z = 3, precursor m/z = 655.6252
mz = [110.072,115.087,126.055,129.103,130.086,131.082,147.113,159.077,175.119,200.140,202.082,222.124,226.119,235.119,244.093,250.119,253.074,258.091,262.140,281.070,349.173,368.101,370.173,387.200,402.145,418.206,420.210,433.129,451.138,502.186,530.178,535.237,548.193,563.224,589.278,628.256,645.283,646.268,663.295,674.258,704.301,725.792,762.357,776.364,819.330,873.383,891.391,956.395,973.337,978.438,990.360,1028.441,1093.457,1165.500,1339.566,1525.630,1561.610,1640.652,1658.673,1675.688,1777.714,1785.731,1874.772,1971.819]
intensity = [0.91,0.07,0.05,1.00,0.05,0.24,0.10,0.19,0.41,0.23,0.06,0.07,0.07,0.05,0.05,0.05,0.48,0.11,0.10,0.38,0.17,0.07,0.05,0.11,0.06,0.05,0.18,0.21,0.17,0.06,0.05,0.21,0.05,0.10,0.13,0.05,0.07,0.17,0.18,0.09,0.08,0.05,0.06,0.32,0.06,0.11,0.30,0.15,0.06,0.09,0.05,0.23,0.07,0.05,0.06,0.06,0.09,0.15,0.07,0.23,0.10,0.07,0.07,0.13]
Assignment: AKPC[Carbamidomethyl]GSSGQNSDIQDASDK
Certainty: almost certain
Other contenders: nothing close
PTMs: carbamidomethylation on C4; Calculated mass: 1963.8541 Da; Matched intensity: 29%; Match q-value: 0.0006; Order not shown by the fragments: A1-K2, P3-Q9, S11-I13
Marked peaks:
| m/z | ion |
|---|---|
| 129.103 | y1-H2O |
| 130.086 | y1-NH3 |
| 147.113 | y1 |
| 200.140 | b2 |
| 262.140 | y2 |
| 349.173 | y3 |
| 402.145 | int PC[Carbamidomethyl]GS |
| 420.210 | y4 |
| 535.237 | y5 |
| 645.283 | y6-H2O |
| 646.268 | y6-NH3 |
| 663.295 | y6 |
| 873.383 | b9 |
| 978.438 | y9 |

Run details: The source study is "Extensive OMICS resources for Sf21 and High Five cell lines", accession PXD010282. The study's record names Spodoptera frugiperda and Trichoplusia ni. The sample: strain: Sf21; material: cells; extract: tryptic peptides, high pH reversed-phase prefractionated; method: MaxQuant Andromeda peak list, HCD FTMS. Protein cleavage by trypsin. Note that fragments of known charge are reported as if singly charged.